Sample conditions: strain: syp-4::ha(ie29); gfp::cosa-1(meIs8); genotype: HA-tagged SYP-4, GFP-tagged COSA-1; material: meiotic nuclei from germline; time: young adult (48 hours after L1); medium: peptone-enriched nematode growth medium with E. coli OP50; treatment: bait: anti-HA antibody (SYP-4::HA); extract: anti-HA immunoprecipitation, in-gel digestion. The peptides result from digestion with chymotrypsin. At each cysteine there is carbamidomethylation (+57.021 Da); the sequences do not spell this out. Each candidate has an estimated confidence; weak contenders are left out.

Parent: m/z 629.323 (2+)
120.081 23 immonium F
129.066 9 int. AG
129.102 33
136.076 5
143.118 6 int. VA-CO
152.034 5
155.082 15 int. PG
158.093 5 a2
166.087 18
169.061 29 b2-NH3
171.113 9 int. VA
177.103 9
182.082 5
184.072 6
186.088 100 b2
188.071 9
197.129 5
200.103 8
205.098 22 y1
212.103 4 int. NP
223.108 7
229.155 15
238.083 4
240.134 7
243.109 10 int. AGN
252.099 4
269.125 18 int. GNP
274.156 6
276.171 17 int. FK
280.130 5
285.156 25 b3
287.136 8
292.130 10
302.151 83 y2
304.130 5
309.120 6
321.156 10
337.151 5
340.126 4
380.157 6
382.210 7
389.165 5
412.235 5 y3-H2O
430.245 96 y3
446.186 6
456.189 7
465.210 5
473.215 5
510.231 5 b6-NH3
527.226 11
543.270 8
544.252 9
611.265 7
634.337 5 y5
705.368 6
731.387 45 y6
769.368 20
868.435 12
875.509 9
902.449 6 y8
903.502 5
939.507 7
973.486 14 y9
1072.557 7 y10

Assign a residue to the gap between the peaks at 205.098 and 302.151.
The gap equals 97.053 and corresponds to proline (P), which has a residue mass of 97.053.

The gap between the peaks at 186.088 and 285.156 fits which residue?
Difference 99.068, in line with valine (V) (residue mass 99.068).

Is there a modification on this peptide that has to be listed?
Nope.

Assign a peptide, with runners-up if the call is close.
GQVAGNPGFKPW, confident, 99%